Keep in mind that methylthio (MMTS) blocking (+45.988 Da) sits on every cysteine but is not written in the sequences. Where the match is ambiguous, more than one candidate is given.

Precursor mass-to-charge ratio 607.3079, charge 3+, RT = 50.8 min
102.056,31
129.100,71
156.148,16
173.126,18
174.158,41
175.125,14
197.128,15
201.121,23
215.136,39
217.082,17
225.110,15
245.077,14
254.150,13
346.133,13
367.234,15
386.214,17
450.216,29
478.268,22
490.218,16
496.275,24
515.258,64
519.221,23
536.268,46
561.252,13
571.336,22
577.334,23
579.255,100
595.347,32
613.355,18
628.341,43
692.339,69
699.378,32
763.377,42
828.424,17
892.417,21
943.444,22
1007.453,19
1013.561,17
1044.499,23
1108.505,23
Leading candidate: ELGLTVVTDEAIEQM[+15.9949]R (confidence 0.99)
Modified residues: oxidation on M15 | Elemental formula: C76H130N20O29S | Mass error: -0.8 ppm | Matched intensity: 65% | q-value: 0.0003 | Source protein: Adenylosuccinate lyase (ADE13, Q05911) | Precursor neutral mass: 1818.902 Da | Order taken from the database: E1-V6, Q14-R16
Annotated peaks:
- a(1)+, 102.056
- int TV, 201.121
- a(2)+, 215.136
- int TD, 217.082
- int DE, 245.077
- y(3)-CH4SO+, 386.214
- y(3)+, 450.216
- b(5)-H2O+, 496.275
- y(4)-CH4SO+, 515.258
- y(4)-H2O+, 561.252
- y(4)+, 579.255
- b(6)-H2O+, 595.347
- b(6)+, 613.355
- y(5)-CH4SO+, 628.341
- y(5)+, 692.339
- y(6)-CH4SO+, 699.378
- y(6)+, 763.377
- y(7)-CH4SO+, 828.424
- y(7)+, 892.417
- y(8)-CH4SO+, 943.444
- y(8)+, 1007.453
- y(9)-CH4SO+, 1044.499
- y(9)+, 1108.505

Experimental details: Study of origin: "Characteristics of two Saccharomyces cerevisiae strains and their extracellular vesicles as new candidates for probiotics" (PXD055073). organism=Saccharomyces cerevisiae. Conditions of this sample: material: extracellular vesicles. Proteins were cut into peptides with trypsin. Acquisition instrument: Q Exactive.